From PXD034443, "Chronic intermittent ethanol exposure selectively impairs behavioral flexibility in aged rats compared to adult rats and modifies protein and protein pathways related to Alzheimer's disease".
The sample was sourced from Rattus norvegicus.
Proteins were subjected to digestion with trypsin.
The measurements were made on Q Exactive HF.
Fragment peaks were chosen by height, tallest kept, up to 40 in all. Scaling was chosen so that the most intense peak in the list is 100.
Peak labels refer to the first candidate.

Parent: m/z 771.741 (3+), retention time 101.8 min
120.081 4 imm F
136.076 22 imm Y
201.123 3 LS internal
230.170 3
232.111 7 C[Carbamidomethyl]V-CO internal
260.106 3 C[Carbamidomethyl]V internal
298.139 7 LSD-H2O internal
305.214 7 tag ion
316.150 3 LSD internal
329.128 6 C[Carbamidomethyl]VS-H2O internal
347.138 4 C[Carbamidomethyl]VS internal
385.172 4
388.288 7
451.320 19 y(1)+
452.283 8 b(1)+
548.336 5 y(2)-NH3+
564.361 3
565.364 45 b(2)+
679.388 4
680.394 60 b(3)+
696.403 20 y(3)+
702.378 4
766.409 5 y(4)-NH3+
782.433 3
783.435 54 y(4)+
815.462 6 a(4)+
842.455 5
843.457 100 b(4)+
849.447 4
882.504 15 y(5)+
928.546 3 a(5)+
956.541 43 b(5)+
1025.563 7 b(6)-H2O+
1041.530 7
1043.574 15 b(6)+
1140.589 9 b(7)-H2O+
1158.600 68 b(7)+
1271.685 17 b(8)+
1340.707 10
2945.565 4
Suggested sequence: [TMTpro]-FLDYLSDLC[Carbamidomethyl]VSMNK[TMTpro] (0.99)
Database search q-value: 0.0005